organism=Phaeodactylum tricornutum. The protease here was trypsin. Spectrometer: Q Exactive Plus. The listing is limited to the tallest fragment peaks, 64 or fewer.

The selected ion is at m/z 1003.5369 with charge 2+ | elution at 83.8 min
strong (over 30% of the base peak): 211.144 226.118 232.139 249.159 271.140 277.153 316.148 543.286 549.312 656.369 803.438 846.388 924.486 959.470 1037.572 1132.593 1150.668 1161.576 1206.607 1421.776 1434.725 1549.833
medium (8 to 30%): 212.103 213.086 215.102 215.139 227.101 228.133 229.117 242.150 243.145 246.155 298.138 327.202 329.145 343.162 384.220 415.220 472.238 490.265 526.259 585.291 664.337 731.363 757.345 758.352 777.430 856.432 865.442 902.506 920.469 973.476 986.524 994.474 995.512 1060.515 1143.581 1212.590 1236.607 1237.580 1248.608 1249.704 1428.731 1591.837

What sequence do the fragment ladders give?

The precursor, m/z 1003.5369 with charge state 2+, has neutral mass 2005.059 Da.

y series read C-terminus first; origin at water plus a proton (19.018):
y(n) 549.312: +530.294 = an unread stretch
y(n) 664.337: +115.025 = D
y(n) 777.430: +113.093 = L/I
y(n) 924.486: +147.056 = F
y(n) 1037.572: +113.086 = L/I
y(n) 1150.668: +113.096 = L/I
y(n) 1421.776: +271.108 = an unread stretch
y(n) 1549.833: +128.057 = Q
Spacing between the final y ion and MH+: 456.23 = an unread stretch

b-ion series, N-terminus onward, starting at 1.007 (a proton):
b2 215.102: +214.095 = possibly D + V (order not shown)
b3 329.145: +114.043 = N
b5 585.291: +256.146 = possibly K + Q (order not shown)
b6 757.345: +172.054 = D(+57.02)

Across the two ladders, b 329.145 to the complement of y 1549.833: 128.10 = K
Across the two ladders, b 757.345 to the complement of y 1150.668: 99.06 = V

Sequence with mass gaps: [214.095 Da]NKQD(cam)VLLFLD[530.294 Da]. Read L as L or I.

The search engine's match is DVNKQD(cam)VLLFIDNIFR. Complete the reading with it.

The gap of 214.095 is DV, calculated 214.095.
The gap of 530.294 is NIFR, calculated 530.297.
The whole peptide comes to 2005.063 Da, against 2005.059 measured.

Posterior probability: 90%
Peak annotations: [(1150.67, "y9"), (924.49, "y7"), (1549.83, "y12"), (1421.78, "y11"), (1037.57, "y8"), (549.31, "y4"), (777.43, "y6"), (664.34, "y5"), (215.10, "b2"), (329.15, "b3"), (343.16, "IDN internal"), (585.29, "b5"), (757.35, "b6")]